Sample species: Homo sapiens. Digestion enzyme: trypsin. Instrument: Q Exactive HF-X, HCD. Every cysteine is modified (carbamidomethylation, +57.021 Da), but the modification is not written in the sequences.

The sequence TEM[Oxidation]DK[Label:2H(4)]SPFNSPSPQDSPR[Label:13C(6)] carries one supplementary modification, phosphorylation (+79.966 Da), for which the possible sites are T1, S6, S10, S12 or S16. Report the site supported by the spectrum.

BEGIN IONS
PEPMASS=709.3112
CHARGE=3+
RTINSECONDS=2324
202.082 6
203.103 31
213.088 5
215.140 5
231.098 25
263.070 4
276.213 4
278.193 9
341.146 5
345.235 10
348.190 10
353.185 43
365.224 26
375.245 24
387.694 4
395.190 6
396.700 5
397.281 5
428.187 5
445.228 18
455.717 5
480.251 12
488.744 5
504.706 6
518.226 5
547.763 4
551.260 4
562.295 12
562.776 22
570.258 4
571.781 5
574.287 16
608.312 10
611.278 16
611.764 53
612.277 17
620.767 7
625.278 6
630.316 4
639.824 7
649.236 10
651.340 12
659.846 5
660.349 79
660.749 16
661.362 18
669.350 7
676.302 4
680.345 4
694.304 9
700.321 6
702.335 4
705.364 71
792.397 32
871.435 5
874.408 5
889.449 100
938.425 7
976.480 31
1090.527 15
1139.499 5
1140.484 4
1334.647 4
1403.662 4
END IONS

Position of the modification: S6. Written out: TEM[Oxidation]DK[Label:2H(4)]S[Phospho]PFNSPSPQDSPR[Label:13C(6)]. Putting the modification on S6 matches y9++ at 488.744, y9 at 976.480 and y10 at 1090.527; putting it on S10 does not. For b2 at 231.098 and b5 at 625.278, S6 gives a match and placement on T1 gives none. y7 at 792.397, y8 at 889.449 and y9 at 976.480: consistent with S6, not with S12.

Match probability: 99%
Matched peaks: 889.449: y8, 705.364: y6, 353.185: y6++, 792.397: y7, 976.480: y9, 203.103: a2, 365.224: y3, 231.098: b2, 445.228: y8++, 1090.527: y10, 480.251: y4, 608.312: y5, 278.193: y2, 694.304: b6-H3PO4, 938.425: b8-H3PO4, 395.190: int(M[Oxidation]DK[Label:2H(4)]), 625.278: b5, 202.082: int(NS), 1139.499: b10-H3PO4, 488.744: y9++, 396.700: y7++, 871.435: y8-H2O, 213.088: b2-H2O, 341.146: int(PQD), 1403.662: y13-H3PO4, 1334.647: y12, 263.070: int(M[Oxidation]D), 702.335: y13-H3PO4++, 387.694: y7-H2O++, 570.258: b10-H3PO4++